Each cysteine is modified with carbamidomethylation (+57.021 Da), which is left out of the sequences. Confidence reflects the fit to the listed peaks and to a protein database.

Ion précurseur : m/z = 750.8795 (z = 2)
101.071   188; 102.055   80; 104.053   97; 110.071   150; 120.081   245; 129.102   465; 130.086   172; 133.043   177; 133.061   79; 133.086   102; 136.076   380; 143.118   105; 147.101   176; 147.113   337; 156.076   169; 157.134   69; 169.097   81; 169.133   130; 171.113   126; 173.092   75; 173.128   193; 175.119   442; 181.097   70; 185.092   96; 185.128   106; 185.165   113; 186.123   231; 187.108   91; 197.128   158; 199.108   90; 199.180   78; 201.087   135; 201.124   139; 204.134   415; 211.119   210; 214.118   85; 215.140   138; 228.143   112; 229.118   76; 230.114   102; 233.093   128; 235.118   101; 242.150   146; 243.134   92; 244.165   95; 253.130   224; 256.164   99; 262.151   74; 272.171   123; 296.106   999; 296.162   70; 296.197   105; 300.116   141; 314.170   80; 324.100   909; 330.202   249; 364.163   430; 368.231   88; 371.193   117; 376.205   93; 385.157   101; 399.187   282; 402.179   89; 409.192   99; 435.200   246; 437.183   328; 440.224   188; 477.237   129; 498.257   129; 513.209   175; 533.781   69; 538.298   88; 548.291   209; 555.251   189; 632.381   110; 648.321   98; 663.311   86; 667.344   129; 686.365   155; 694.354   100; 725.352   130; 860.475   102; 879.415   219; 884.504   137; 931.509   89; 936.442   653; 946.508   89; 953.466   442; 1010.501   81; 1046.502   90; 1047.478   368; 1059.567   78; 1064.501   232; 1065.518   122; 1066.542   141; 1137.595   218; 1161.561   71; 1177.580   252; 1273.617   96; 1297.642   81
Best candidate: ARPDDAVLDLACGK (99%)
Modifications: only the fixed ones | Molecular formula: C62H105N19O22S | Intensity explained: 32% | Cleavage: one end was not made by the enzyme | Stretches of unproven order: A1-R2, P3-D4, A6-V7
Peak assignments:
* 129.102 = y1-H2O
* 130.086 = y1-NH3
* 133.043 = Imm-C(cam)
* 147.113 = y1
* 186.123 = y2-H2O
* 187.108 = y2-NH3
* 204.134 = y2
* 211.119 = b2-NH3
* 228.143 = b2
* 364.163 = y3
* 402.179 = internal-LACG
* 435.200 = y4
* 440.224 = b4
* 477.237 = b9 2+
* 533.781 = b10 2+
* 548.291 = y5
* 555.251 = b5
* 663.311 = y6
* 725.352 = b7
* 936.442 = b9-NH3
* 946.508 = y9
* 953.466 = b9
* 1066.542 = b10
* 1137.595 = b11
* 1273.617 = y12
* 1297.642 = b12

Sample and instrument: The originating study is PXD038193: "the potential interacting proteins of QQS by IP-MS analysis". The sample comes from Arabidopsis thaliana. Sample conditions: material: anthers; time: flower stage 12-15; genotype: QQS overexpression (35S:QQS-GFP); extract: anti-GFP immunoprecipitation. The digest was prepared with trypsin. Instrument: LTQ, HCD.